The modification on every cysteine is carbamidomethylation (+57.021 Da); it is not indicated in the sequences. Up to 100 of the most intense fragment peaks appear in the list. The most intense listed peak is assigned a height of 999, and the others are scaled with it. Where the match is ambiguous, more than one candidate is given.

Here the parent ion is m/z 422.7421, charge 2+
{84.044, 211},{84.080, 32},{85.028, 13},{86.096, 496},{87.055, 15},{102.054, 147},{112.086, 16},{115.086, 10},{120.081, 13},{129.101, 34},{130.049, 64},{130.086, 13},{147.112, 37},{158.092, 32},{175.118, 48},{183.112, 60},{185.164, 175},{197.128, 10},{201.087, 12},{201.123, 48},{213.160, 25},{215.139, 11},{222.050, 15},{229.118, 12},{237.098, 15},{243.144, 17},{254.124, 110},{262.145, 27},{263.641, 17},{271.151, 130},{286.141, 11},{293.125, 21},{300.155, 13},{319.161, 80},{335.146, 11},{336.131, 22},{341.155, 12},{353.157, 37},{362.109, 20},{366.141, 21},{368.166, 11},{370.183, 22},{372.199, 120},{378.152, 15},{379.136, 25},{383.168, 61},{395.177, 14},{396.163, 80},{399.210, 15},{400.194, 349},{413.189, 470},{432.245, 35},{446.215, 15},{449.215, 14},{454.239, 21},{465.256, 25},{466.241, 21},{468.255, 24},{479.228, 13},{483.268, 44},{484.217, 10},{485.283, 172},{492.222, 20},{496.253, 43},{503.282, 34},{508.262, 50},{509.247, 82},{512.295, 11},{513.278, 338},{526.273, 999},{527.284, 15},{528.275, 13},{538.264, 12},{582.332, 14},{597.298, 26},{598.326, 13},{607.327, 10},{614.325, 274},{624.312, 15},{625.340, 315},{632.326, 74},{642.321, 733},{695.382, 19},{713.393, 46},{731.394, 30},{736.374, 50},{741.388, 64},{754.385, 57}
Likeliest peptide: LVEAIGDK
Est. probability: 99%
Other candidates: -
Modifications: none; Precursor mass error: -0.6 ppm; Matched intensity: 20%; Bonds covered: 6 of 7; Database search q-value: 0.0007; From protein: Zinc metalloprotease egy1 (KIW84_032921, A0A9D5B2Z6); Position in protein: 180-187
Fragment ions: 84.044 imm. E-H2O, 84.080 imm. K-NH3, 86.096 imm. L/I, 102.054 imm. E, 129.101 y1-H2O, 130.086 y1-NH3, 147.112 y1, 185.164 a2, 213.160 b2, 319.161 y3, 432.245 y4, 503.282 y5, 632.326 y6, 731.394 y7

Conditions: Material from Lathyrus oleraceus was analysed. Experimental condition: material: chloroplast membrane fraction; extract: sucrose gradient membrane fraction, in-gel tryptic digest. The peptides result from digestion with trypsin. Measurements were performed with Orbitrap Eclipse as the instrument.